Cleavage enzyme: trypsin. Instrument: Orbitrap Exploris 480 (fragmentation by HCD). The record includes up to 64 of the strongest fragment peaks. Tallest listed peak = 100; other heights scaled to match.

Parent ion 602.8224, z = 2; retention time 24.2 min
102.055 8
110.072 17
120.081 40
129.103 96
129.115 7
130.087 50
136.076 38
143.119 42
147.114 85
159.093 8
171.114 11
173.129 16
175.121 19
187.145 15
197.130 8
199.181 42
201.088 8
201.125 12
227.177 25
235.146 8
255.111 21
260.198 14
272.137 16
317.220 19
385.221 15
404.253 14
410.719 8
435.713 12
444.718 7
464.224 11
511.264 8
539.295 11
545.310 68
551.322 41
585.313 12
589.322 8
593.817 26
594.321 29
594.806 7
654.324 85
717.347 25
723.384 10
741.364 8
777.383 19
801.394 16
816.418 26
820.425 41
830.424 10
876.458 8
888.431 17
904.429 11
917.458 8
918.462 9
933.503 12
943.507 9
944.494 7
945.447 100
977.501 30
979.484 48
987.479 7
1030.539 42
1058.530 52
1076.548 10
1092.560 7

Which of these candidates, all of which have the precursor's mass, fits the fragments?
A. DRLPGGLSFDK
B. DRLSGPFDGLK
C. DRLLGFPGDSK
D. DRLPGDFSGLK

Result: D, DRLPGDFSGLK.

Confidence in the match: confident
Ions assigned: 120.081 [immonium F] | 129.103 [y1-18] | 129.115 [immonium R] | 130.087 [y1-17] | 143.119 [int GL-28] | 147.114 [y1] | 171.114 [int GL] | 255.111 [b2-17] | 260.198 [y2] | 272.137 [b2] | 317.220 [y3] | 385.221 [b3] | 404.253 [y4] | 410.719 [y8(2+)] | 435.713 [b8-18(2+)] | 444.718 [b8(2+)] | 464.224 [b9-18(2+)] | 539.295 [b5] | 545.310 [y10(2+)] | 551.322 [y5] | 593.817 [prec-18(2+)] | 594.321 [prec-18(2+) M+1] | 654.324 [b6] | 801.394 [b7] | 820.425 [y8] | 888.431 [b8] | 917.458 [a9] | 918.462 [a9 M+1] | 933.503 [y9] | 945.447 [b9] | 1030.539 [a10] | 1058.530 [b10]